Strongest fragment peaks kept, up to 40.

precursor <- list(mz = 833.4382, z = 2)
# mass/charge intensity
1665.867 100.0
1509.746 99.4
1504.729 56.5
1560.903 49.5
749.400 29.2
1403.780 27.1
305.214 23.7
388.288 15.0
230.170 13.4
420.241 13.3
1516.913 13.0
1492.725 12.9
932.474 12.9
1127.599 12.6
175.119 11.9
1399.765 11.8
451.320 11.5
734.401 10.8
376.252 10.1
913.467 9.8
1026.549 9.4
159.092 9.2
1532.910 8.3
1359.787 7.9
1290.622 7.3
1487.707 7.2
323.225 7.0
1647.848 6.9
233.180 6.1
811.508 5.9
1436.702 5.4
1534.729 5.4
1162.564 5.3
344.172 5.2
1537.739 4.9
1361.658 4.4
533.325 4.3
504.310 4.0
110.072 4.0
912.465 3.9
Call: [+304.2071]-AQTEWQSGLWR 90%
Mods: a TMTpro tag on the N-terminus; Molecular formula: C69[13C]7H113N19[15N]2O21; Calculated monoisotopic mass: 1664.8595 Da; Precursor error: +1.4 ppm; Cleavages seen: 4 of 10; From protein: Secretory carrier-associated membrane protein (SCAMP4, A0A9F5MYZ3); Taxon: Python bivittatus; Order not fixed by the main ion series: T3-E4, W5-W10
Fragment assignments:
y1 175.119
y7 932.474
y9 1162.564
y10 1290.622
b1 376.252
b2 504.310
b4 734.401
y2-17 344.172
precursor 1665.867
Imm-W 159.092
cleaved tag 305.214

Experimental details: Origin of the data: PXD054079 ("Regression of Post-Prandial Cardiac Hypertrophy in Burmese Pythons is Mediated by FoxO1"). Sample species: Python bivittatus. Experimental condition: material: heart ventricle tissue; mixed: pooled feeding timepoints (TMT multiplex). enzyme=trypsin. MS instrument: Q Exactive HF-X. Fragment peaks have been charge-reduced to 1+ wherever their charge could be determined.